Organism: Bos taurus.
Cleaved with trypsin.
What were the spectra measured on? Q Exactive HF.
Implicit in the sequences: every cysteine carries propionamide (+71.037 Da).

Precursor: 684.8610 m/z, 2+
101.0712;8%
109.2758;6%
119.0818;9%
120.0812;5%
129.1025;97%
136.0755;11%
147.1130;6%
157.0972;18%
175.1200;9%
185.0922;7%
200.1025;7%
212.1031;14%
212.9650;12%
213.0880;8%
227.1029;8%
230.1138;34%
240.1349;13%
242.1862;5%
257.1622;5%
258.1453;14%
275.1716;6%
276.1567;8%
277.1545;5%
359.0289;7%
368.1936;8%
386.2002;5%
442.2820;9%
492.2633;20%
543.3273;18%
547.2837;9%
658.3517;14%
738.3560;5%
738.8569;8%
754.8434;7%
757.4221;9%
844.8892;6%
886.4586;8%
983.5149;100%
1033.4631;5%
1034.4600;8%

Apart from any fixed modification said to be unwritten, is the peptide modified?
No.

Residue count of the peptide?
Its length is 13 residues.

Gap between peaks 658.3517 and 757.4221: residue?
Between the peaks lies a gap of 99.0704, matching valine (V), for which the residue mass is 99.0684.

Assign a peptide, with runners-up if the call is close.
- GVTQPEVDTPLGR: confident, 99%

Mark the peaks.
y9+ at 983.5149; a2+ at 129.1025; TQ internal at 230.1138; y9++ at 492.2633; y5+ at 543.3273; b2+ at 157.0972; TQ-H2O internal at 212.1031; y6+ at 658.3517; b3+ at 258.1453; b3-H2O+ at 240.1349; y1+ at 175.1200; y4+ at 442.2820; y7+ at 757.4221; y10-H2O++ at 547.2837; b4-H2O+ at 368.1936; imm. Q at 101.0712; y8+ at 886.4586; PE internal at 227.1029; b4+ at 386.2002

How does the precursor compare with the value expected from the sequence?
The theoretical value, m/z 684.8595, yields a relative error of +2.2 ppm.

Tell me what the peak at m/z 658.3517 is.
m/z 658.3517 is assigned as y6+, that is, the last 6 residues (DTPLGR), charge 1+.

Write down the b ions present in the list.
b2, b3 and b4.

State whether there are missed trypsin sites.
Zero missed sites.